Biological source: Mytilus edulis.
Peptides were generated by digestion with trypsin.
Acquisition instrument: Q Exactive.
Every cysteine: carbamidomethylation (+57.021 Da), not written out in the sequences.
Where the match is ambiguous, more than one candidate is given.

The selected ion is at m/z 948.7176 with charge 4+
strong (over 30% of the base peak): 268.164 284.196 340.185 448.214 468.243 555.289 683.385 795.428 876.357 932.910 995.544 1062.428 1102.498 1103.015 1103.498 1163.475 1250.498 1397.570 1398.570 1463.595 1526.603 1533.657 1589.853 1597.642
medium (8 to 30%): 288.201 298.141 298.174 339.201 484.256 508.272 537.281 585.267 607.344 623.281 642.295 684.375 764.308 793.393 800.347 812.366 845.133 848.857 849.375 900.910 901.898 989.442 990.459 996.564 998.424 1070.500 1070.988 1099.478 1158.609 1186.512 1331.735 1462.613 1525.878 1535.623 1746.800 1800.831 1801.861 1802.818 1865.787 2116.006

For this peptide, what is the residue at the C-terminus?
R = arginine.

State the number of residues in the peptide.
35 residues.

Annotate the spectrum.
int PAV at 268.164, b3 at 284.196, int APE at 298.141, int PSI at 298.174, int PAVA at 339.201, int PEL at 340.185, y4 at 448.214, int PAVAE at 468.243, int PSIW at 484.256, int PELPA at 508.272, int PSIWA at 555.289, y5 at 585.267, int PELPAV at 607.344, y6 at 642.295, b7 at 793.393, y8-CH4SO at 812.366, y16^2 at 848.857, y8 at 876.357, y18-CH4SO^2 at 900.910, y18^2 at 932.910, y19^2 at 989.442, y10-CH4SO at 998.424, y10 at 1062.428, y21-CH4SO^2 at 1070.500, y11-CH4SO at 1099.478, y21^2 at 1102.498, y11 at 1163.475, y12-CH4SO at 1186.512, y12 at 1250.498, b12 at 1331.735, y13 at 1397.570, y13 isotope at 1398.570, y14-CH4SO at 1462.613, y14 at 1526.603, y15-CH4SO at 1533.657, y15 at 1597.642, b34-NH3^2 at 1800.831

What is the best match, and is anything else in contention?
LGLFSQM[Oxidation]IKPSIWAPELPAVAEFSTGESM[Oxidation]GHSADR (prob. 99%)

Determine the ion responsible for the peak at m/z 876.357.
You are looking at y8 at m/z 876.357, which corresponds to the last 8 residues (SMGHSADR), charge 1+.

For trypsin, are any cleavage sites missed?
Missed cleavages: none.

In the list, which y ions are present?
y4, y5, y6, y8, y10, y11, y12, y13, y14, y15, y16, y18, y19 and y21.

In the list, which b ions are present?
b3, b7 and b12.